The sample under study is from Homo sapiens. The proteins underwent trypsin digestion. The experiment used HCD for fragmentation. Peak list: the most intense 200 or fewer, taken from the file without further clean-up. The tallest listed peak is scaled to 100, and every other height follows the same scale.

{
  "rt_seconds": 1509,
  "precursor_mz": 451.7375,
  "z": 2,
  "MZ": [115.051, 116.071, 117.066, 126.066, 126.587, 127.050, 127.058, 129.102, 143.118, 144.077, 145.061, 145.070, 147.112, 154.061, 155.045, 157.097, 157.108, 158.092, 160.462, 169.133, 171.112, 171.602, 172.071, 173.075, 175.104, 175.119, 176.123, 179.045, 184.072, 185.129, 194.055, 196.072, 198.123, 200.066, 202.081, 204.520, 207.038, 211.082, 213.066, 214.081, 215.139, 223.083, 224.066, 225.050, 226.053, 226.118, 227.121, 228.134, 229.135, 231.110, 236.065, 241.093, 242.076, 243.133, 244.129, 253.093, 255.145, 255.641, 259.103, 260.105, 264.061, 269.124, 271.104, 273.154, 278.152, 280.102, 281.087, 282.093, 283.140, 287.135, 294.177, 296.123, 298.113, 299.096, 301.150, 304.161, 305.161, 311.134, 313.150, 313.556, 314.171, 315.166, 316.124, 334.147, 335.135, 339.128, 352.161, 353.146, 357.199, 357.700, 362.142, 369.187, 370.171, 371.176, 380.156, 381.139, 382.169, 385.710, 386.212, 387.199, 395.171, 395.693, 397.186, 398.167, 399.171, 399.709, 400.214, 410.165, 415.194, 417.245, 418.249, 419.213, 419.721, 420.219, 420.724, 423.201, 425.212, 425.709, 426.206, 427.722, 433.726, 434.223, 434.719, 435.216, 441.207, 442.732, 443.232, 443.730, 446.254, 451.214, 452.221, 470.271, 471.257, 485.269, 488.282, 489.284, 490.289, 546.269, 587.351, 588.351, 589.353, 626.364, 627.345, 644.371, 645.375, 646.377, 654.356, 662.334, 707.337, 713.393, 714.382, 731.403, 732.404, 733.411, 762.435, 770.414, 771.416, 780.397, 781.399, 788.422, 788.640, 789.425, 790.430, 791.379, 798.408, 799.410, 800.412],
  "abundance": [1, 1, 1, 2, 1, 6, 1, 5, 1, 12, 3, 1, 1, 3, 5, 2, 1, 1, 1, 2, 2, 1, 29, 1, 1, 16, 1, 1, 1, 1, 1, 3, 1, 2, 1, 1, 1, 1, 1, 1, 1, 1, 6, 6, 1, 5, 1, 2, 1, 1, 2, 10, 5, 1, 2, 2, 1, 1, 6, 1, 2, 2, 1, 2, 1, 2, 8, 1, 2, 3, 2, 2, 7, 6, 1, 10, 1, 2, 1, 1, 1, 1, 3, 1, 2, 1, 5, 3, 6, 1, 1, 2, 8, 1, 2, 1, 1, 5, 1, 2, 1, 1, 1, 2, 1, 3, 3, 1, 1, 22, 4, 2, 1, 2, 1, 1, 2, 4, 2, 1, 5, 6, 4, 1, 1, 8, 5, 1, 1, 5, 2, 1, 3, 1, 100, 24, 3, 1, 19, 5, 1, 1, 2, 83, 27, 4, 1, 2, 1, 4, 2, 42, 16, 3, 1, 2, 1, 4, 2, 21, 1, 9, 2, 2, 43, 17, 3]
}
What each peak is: 117.07 internal GS-CO, 127.05 internal GS-H2O, 129.10 internal GV-CO, 143.12 internal VA-CO, 144.08 a2, 145.06 internal GS, 154.06 b2-H2O, 155.05 b2-NH3, 157.10 internal GV, 157.11 y1-H2O, 158.09 y1-NH3, 171.11 internal VA, 172.07 b2, 173.08 b2 13C, 175.12 y1, 176.12 y1 13C, 184.07 internal GSG-H2O, 185.13 internal AL, 202.08 internal GSG, 215.14 internal LE-CO, 226.12 internal SGV-H2O, 227.12 internal SGV-H2O 13C, 228.13 internal GVA, 229.14 internal GVA 13C, 231.11 a3, 241.09 b3-H2O, 242.08 b3-NH3, 243.13 internal LE, 244.13 internal SGV, 259.10 b3, 260.11 b3 13C, 287.14 y2-NH3, 294.18 y5²⁺, 298.11 b4-H2O, 299.10 b4-NH3, 301.15 internal GSGV, 304.16 y2, 305.16 y2 13C, 314.17 internal ALE, 315.17 internal SGVA, 316.12 b4, 357.20 y7-H2O²⁺, 357.70 y7-H2O²⁺ 13C, 385.71 y8-H2O²⁺, 386.21 y8-H2O²⁺ 13C, 387.20 a5, 397.19 b5-H2O, 398.17 b5-NH3, 399.17 b5-NH3 13C, 415.19 b5, 417.25 y3, 418.25 y3 13C, 442.73 prec-H2O²⁺, 443.23 prec-H2O²⁺ 13C, 443.73 prec-H2O²⁺ 13C2, 470.27 y4-H2O, 471.26 y4-NH3, 488.28 y4, 489.28 y4 13C, 490.29 y4 13C2, 587.35 y5, 588.35 y5 13C, 589.35 y5 13C2, 626.36 y6-H2O, 627.35 y6-NH3, 644.37 y6, 645.38 y6 13C, 646.38 y6 13C2, 713.39 y7-H2O, 714.38 y7-NH3, 731.40 y7, 732.40 y7 13C, 733.41 y7 13C2, 770.41 y8-H2O, 771.42 y8-H2O 13C, 788.42 y8, 789.43 y8 13C, 790.43 y8 13C2
Candidate: NGSGVALER
Estimated confidence: 99%
Mods: none
Calculated monoisotopic mass: 901.4617 Da
Backbone bonds with an ion: 8 of 8
Source protein: Endonuclease/exonuclease/phosphatase family domain-containing protein 1 (EEPD1, Q7L9B9)
Stretches of unproven order: none